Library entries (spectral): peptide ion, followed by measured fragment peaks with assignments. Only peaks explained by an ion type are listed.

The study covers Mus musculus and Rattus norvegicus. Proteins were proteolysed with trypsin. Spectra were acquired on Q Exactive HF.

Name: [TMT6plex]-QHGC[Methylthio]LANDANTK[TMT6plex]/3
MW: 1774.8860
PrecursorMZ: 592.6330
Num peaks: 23
110.07 100 immonium H
230.17 38 intact tag
248.15 28 b2++
276.66 29 b3++
330.23 8 a1
351.15 26 b4++
358.23 19 b1
376.27 34 y1
407.70 15 b5++
443.21 9 b6++
467.29 5 a2
477.32 9 y2
495.29 9 b2
500.24 6 b7++
549.24 4 b8-NH3++
552.31 10 b3
557.75 10 b8++
662.40 8 y4
701.30 9 b4
777.42 7 y5
814.38 5 b5
885.42 6 b6
891.47 4 y6
Match confidence: 0.99

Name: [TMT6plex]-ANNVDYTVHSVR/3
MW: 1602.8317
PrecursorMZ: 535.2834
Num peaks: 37
110.07 70 immonium H
136.08 65 immonium Y
158.09 5 y1-NH3
159.11 15 SV-CO internal
175.12 37 y1
187.11 3 SV internal
225.10 17 HS internal
230.17 74 intact tag
237.13 14 VH internal
240.64 3 y4-H2O++
249.64 20 y4++
273.21 14 a1
274.19 5 y2
301.21 37 b1
324.17 3 VHS internal
338.18 3 TVH internal
349.70 3 y6++
361.22 27 y3
387.25 13 a2
415.25 59 b2
425.21 3 TVHS internal
481.25 8 y4-NH3
498.28 53 y4
501.30 32 a3
512.26 3 b3-NH3
529.29 100 b3
597.34 30 y5
600.36 4 a4
628.36 17 b4
698.39 29 y6
743.39 74 b5
861.45 22 y7
906.45 10 b6
976.48 26 y8
989.49 4 b7-H2O
1007.50 4 b7
1106.57 3 b8
Match confidence: 0.99

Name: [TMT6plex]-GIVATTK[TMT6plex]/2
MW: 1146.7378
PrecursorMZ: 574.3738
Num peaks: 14
171.11 4 VA internal
230.17 100 intact tag
259.19 9 a1
287.19 52 b1
372.28 41 a2
376.27 17 y1
400.27 58 b2
471.35 5 a3
477.32 5 y2
499.34 23 b3
570.38 16 b4
578.37 5 y3
649.40 19 y4
748.47 23 y5
Match confidence: 0.99

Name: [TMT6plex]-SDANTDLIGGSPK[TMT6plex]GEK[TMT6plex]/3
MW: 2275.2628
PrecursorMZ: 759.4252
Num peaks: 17
230.17 100 intact tag
289.21 4 a1
317.20 6 b1
376.27 19 y1
432.23 32 b2
503.26 14 b3
508.83 7 y5++
552.35 5 y6++
562.34 8 y3
580.85 5 y7++
609.36 13 y8++
617.31 17 b4
753.75 16 prec-NH3+++
833.38 39 b6
923.03 7 y14++
946.46 6 b7
1016.64 5 y5
Match confidence: 0.99

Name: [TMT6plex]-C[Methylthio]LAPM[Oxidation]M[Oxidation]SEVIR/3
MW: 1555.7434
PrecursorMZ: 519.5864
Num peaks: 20
158.09 7 y1-NH3
175.12 28 y1
230.17 37 intact tag
271.17 6 y2-NH3
288.20 7 y2
351.17 19 a1
379.16 51 b1
387.27 11 y3
464.25 20 a2
465.74 12 y8-CH4SO++
492.25 59 b2
497.74 9 y8++
516.31 11 y4
535.29 10 a3
563.28 100 b3
603.34 25 y5
686.38 21 y6-CH4SO
750.38 12 y6
807.37 4 b5
833.41 8 y7-CH4SO
Match confidence: 0.99